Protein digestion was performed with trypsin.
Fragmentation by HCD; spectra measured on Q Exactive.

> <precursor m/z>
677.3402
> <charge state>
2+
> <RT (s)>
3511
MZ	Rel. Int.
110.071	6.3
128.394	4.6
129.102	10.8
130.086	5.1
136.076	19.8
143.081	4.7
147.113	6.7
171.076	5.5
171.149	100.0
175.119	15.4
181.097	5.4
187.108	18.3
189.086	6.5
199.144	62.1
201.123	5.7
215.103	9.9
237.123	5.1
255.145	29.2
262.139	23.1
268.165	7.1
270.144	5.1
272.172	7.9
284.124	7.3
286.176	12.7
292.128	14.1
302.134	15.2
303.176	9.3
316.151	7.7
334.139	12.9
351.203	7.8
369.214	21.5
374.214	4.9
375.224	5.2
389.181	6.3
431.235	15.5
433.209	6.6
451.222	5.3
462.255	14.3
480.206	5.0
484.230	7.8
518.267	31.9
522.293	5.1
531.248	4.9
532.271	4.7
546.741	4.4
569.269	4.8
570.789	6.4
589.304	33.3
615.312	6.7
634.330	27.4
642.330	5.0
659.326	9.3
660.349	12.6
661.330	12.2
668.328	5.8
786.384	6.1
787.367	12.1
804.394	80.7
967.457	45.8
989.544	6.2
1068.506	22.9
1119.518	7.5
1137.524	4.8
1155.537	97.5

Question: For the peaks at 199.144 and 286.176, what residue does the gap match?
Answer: Peak-to-peak difference 87.032; matches serine (S), residue mass 87.032.

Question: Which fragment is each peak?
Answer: 136.076 (imm. Y), 171.076 (internal-ST-H2O), 171.149 (a2), 175.119 (y1), 187.108 (internal-VS), 189.086 (internal-ST), 199.144 (b2), 268.165 (b3-H2O), 286.176 (b3), 292.128 (internal-YQ), 303.176 (y3), 369.214 (b4-H2O), 374.214 (y4), 431.235 (y5), 451.222 (internal-VSTY), 480.206 (internal-STYQ), 484.230 (y10^2), 518.267 (y6), 532.271 (b5-H2O), 569.269 (y12-H2O^2), 589.304 (y7), 668.328 (parent-H2O^2), 786.384 (y9-H2O), 787.367 (y9-NH3), 804.394 (y9), 967.457 (y10), 1068.506 (y11), 1137.524 (y12-H2O), 1155.537 (y12)

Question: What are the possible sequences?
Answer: VVSTYQSASGAGAR (prob. 99%)

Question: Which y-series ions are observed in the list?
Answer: y1, y3, y4, y5, y6, y7, y9, y10, y11 and y12.

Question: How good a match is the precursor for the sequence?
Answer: By calculation the m/z is 677.3415, which means an error of -1.9 ppm.